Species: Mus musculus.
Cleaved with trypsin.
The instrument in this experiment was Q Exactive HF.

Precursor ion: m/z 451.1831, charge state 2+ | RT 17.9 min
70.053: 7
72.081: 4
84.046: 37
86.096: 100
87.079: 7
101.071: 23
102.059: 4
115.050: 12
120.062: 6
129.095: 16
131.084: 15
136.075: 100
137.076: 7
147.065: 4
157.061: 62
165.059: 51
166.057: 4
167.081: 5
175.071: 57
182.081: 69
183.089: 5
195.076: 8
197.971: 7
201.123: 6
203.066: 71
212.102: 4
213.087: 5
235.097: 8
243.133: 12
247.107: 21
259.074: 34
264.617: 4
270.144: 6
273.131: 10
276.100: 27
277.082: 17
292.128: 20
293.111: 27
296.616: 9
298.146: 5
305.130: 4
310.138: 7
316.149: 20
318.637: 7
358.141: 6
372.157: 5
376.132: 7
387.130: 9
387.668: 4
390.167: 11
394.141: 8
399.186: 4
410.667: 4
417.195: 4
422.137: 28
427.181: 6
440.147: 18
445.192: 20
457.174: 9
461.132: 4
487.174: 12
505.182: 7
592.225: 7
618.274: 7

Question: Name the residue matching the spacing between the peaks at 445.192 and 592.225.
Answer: The step is 147.033; methionine (M) with oxidation has residue mass 147.035 and matches it.

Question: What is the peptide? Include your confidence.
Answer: SDLEM(+15.99)QY
Estimated confidence: near certain, 99%

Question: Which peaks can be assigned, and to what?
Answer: 86.096 (L/I immonium), 101.071 (Q immonium), 136.075 (Y immonium), 175.071 (a2), 182.081 (y1), 203.066 (b2), 243.133 (int LE), 259.074 (int EM(+15.99)-H2O), 276.100 (int M(+15.99)Q), 277.082 (int EM(+15.99)), 292.128 (y2-H2O), 293.111 (y2-NH3), 310.138 (y2), 316.149 (b3), 372.157 (int LEM(+15.99)-H2O), 390.167 (int LEM(+15.99)), 417.195 (a4), 427.181 (b4-H2O), 440.147 (y3-NH3), 445.192 (b4), 457.174 (y3), 592.225 (b5)

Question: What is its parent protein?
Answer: Keratin, type I cytoskeletal 9 (KRT9, P35527, Homo sapiens), residues 272 to 278.